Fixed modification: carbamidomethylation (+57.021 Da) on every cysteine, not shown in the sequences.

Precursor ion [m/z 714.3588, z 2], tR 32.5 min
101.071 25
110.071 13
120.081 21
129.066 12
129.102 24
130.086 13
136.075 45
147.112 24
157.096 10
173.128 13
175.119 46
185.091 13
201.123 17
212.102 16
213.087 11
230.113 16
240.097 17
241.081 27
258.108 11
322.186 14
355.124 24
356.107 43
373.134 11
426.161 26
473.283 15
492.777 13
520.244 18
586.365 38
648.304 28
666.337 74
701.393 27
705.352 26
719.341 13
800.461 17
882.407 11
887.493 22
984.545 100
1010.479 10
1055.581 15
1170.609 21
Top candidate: QEDAPSVDIANIR (prob. 0.99)
Modifications: none; Matched intensity: 60%; Backbone bonds with an ion: 9 of 12; Protein: Transketolase (TKT, P29401); Neutral mass: 1426.703 Da; Order not fixed by the main ion series: Q1-E2, A10-I12
Annotated peaks:
101.071	a1
157.096	internal PS-CO
175.119	y1
185.091	internal PS
230.113	a2
240.097	b2-H2O
241.081	b2-NH3
258.108	b2
355.124	b3-H2O
356.107	b3-NH3
373.134	b3
426.161	b4-H2O
473.283	y4
492.777	y9++
586.365	y5
701.393	y6
705.352	p-H2O++
800.461	y7
887.493	y8
984.545	y9
1055.581	y10
1170.609	y11

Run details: Organism(s): Homo sapiens. The sample: run type: fraction series; strain: MHCC97H; material: cells; health: hepatocellular carcinoma; method: Q Exactive, data-dependent LC-MS/MS. Fragmentation was done with HCD.